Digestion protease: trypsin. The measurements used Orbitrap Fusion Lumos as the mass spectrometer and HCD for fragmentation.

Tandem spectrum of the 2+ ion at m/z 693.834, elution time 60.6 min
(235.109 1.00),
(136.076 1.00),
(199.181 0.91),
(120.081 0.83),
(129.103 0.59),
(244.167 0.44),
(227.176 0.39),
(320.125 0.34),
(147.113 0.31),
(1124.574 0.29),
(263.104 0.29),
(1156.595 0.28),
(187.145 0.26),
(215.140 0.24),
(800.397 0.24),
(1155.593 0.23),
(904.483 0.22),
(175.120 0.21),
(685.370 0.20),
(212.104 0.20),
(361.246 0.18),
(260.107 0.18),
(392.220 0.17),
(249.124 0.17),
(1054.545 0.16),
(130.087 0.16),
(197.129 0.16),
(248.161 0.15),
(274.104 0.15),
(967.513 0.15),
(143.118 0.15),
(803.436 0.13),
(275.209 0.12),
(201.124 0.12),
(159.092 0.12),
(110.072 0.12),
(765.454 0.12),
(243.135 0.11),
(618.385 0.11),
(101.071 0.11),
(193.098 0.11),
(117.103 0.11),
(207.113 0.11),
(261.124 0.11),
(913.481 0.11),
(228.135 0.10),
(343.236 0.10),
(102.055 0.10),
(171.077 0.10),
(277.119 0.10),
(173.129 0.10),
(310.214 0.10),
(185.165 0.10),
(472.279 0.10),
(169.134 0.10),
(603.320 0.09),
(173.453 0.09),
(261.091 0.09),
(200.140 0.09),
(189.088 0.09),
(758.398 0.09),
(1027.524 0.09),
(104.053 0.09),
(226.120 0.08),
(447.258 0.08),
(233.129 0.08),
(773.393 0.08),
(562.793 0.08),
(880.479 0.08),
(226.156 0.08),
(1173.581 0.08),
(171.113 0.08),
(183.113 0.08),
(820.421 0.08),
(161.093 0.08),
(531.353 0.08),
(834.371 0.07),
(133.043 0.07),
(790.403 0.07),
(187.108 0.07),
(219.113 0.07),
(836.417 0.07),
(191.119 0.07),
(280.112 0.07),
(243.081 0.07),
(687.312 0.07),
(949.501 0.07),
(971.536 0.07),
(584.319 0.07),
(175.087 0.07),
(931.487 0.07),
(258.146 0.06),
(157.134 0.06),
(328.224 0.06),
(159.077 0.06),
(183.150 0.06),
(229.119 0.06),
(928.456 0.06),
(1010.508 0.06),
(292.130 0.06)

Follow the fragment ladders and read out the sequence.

The neutral mass calculated from the precursor m/z 693.834 and charge 2+ is 1385.653 Da.

y ladder, read from the C-terminal end, beginning with water plus a proton (19.018):
y1 147.113: +128.095 = K
y2 244.167: +97.054 = P
y3 343.236: +99.069 = V
y4 472.279: +129.043 = E
y5 603.320: +131.041 = M
y7 803.436: +200.116 = a gap consistent with L/I + S, or T + V
y8 904.483: +101.047 = T
y10 1124.574: +220.091 = a gap consistent with G + Y
From the end of the y ladder to the whole peptide (MH+): 262.09 = a gap consistent with D + F, or M + M

b fragments, read from the N-terminus, starting with one proton (1.007):
b2 263.104: +262.097 = a gap consistent with D + F, or M + M
b3 320.125: +57.021 = G

Joining the ladders at b 320.125 and y 904.483: 163.06 = Y

That gives (262.097 Da)GYT(200.116 Da)MEVPK; these steps do not settle the rest.

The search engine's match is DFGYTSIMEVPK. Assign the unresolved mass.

Gap 262.097 -> DF (262.095)
Gap 200.116 -> SI (200.116)
Calculated mass 1385.654 Da; observed 1385.653 Da.

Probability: 99%
Annotation: 147.113 -> y1, 244.167 -> y2, 343.236 -> y3, 472.279 -> y4, 603.320 -> y5, 803.436 -> y7, 904.483 -> y8, 1124.574 -> y10, 562.793 -> y10(2+), 263.104 -> b2, 320.125 -> b3, 129.103 -> y1-18, 130.087 -> y1-17, 226.156 -> y2-18, 235.109 -> a2, 292.130 -> a3, 102.055 -> imm(E), 104.053 -> imm(M), 120.081 -> imm(F), 136.076 -> imm(Y)